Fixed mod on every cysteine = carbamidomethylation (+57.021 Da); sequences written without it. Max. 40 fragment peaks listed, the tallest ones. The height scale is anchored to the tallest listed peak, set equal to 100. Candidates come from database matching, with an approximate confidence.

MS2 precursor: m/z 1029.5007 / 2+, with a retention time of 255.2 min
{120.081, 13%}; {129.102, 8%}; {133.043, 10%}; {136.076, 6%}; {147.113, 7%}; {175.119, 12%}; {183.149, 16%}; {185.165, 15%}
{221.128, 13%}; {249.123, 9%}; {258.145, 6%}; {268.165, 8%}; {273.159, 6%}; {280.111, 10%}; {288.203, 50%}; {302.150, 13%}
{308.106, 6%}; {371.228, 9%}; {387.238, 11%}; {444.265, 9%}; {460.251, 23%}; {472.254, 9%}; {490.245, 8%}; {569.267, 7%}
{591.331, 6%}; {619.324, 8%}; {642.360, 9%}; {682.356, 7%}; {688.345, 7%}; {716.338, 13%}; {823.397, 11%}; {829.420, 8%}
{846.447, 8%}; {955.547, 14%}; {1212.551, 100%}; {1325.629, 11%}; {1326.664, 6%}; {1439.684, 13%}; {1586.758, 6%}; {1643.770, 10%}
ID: FGPLGFNIPYEFTDGDLR, very strong
Mass error: -1.3 ppm
Explained intensity: 69%
Cleavages seen: 10 of 17
Neutral mass: 2056.987 Da
Stretches of unproven order: F1-P3, P9-E11, F12-D14, G15-D16
Fragment assignments:
{120.081, 13%} [imm(F)]; {129.102, 8%} [n/a]; {133.043, 10%} [n/a]; {136.076, 6%} [imm(Y)]; {147.113, 7%} [n/a]; {175.119, 12%} [y1]; {183.149, 16%} [n/a]; {185.165, 15%} [n/a]
{221.128, 13%} [int(FT-CO)]; {249.123, 9%} [int(FT)]; {258.145, 6%} [n/a]; {268.165, 8%} [int(GPL)]; {273.159, 6%} [n/a]; {280.111, 10%} [n/a]; {288.203, 50%} [y2]; {302.150, 13%} [b3]
{308.106, 6%} [n/a]; {371.228, 9%} [n/a]; {387.238, 11%} [n/a]; {444.265, 9%} [n/a]; {460.251, 23%} [y4]; {472.254, 9%} [b5]; {490.245, 8%} [n/a]; {569.267, 7%} [n/a]
{591.331, 6%} [a6]; {619.324, 8%} [b6]; {642.360, 9%} [int(PLGFNI)]; {682.356, 7%} [n/a]; {688.345, 7%} [n/a]; {716.338, 13%} [b7-NH3]; {823.397, 11%} [y7]; {829.420, 8%} [b8-NH3]
{846.447, 8%} [b8]; {955.547, 14%} [n/a]; {1212.551, 100%} [y10]; {1325.629, 11%} [y11]; {1326.664, 6%} [n/a]; {1439.684, 13%} [y12]; {1586.758, 6%} [y13]; {1643.770, 10%} [y14]

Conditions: The sample derives from Homo sapiens. Sample details: material: ejaculated spermatozoa. Cleaved with trypsin. Fragment ions were generated by HCD.